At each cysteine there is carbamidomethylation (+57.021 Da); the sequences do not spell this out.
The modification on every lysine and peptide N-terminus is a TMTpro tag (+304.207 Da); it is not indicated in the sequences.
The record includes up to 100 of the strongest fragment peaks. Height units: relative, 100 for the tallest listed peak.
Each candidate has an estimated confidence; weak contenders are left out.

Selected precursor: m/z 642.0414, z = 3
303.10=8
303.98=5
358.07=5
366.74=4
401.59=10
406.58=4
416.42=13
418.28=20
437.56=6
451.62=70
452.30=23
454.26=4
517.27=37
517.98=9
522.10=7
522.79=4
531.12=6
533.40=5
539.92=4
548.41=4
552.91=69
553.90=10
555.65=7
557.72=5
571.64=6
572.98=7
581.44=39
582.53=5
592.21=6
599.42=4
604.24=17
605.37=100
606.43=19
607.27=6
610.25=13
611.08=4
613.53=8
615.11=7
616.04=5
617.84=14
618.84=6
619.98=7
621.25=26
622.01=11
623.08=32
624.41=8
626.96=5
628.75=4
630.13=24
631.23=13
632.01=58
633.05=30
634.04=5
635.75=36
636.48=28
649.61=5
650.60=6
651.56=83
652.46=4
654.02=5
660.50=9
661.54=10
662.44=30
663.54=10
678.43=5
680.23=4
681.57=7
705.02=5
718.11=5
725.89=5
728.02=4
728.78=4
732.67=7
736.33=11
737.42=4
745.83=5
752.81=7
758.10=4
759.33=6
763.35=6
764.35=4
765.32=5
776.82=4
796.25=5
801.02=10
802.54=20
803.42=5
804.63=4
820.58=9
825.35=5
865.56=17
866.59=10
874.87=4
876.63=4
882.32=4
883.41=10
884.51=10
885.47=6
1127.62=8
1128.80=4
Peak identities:
605.37: y3 +PGK
662.44: y4 +G
820.58: y6 +GT
416.42: b6 2+
517.27: b8 2+ +AM
552.91: b9 2+ +A
581.44: b10 2+ +G
632.01: b11 2+ +T
660.50: b12 2+ +G
802.54: y6-H2O
884.51: b7-H2O
623.08: b11-H2O 2+
651.56: b12-H2O 2+
451.62: b7 2+ or y1
606.43: y3 iso1
663.54: y4 iso1
803.42: y6-H2O iso1
885.47: b7-H2O iso1
Putative IDs:
#1 AAATIVAMAGTGPGK (99%)
Modified residues: only the fixed ones
Molecular formula: C72[13C]14H148N18[15N]4O24S
Mass error: -4.4 ppm
Bonds covered: 6 of 14
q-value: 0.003

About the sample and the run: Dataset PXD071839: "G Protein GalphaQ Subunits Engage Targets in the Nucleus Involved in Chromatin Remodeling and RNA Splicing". The sample was taken from Homo sapiens. Recorded for this sample: strain: HEK293A; material: cells; extract: streptavidin pulldown of biotinylated proteins; multiplexed conditions: Galphaq(Q209L)-TurboID, Galphaq(wild type)-TurboID, TurboID-CaaX control. The protein sample was treated with trypsin for digestion. Instrument: Orbitrap Fusion; fragmentation: CID. Expect fragment mass errors of up to 0.5 m/z.